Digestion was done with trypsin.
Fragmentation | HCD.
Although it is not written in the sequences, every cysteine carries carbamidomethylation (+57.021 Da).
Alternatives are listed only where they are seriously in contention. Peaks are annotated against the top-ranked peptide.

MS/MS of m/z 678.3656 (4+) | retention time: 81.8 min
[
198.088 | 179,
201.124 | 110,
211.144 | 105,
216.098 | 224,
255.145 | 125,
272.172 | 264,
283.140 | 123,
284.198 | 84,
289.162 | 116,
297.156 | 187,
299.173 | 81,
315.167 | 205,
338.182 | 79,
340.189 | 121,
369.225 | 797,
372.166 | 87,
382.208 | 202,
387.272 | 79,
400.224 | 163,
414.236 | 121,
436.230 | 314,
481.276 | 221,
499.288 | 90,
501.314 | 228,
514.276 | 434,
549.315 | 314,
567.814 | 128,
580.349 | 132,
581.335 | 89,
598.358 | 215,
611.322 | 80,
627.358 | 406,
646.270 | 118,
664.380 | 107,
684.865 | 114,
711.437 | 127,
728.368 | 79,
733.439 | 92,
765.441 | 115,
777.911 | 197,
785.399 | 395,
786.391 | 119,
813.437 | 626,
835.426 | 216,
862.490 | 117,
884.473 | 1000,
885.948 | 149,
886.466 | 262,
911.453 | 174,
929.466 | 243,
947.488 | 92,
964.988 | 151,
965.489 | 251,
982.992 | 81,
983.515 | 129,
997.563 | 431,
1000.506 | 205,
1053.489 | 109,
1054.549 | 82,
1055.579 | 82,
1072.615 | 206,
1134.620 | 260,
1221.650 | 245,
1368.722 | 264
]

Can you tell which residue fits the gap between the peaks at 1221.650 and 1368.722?
Difference 147.072, in line with phenylalanine (F) (residue mass 147.068).

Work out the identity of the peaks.
- 272.172: y2 +PR
- 514.276: y4 +NQ
- 627.358: y5 +I
- 813.437: y6 +W
- 884.473: y7 +A
- 997.563: y8 +L
- 1134.620: y9 +H
- 567.814: y9++
- 1221.650: y10 +S
- 611.322: y10++
- 1368.722: y11 +F
- 684.865: y11++
- 777.911: y13++ +SV
- 835.426: y14++ +D
- 885.948: y15++ +T
- 929.466: y16++ +S
- 964.988: y17++ +A
- 1000.506: y18++ +A
- 299.173: b3 +AIN
- 400.224: b4 +T
- 499.288: b5 +V
- 598.358: b6 +V
- 711.437: b7 +L
- 255.145: y2-NH3
- 382.208: b4-H2O
- 481.276: b5-H2O
- 580.349: b6-H2O
- 581.335: b6-NH3
- 765.441: b8-NH3
- 198.088: int(NT-H2O)
- 201.124: int(TV)
- 216.098: int(NT)
- 284.198: int(VLA)
- 297.156: int(NTV-H2O)
- 315.167: int(NTV)
- 338.182: int(SHL)
- 372.166: int(FSH)
- 414.236: int(NTVV)
- 965.489: y17++ iso1

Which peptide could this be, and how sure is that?
AINTVVLAASTDSVFSHLAWINQPR [near certain, 99%]

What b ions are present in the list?
b3, b4, b5, b6 and b7.

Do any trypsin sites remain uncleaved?
No.

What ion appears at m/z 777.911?
m/z 777.911 = y13++; the last 13 residues (SVFSHLAWINQPR), charge 2+.

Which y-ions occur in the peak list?
y2, y4, y5, y6, y7, y8, y9, y10, y11, y13, y14, y15, y16, y17 and y18.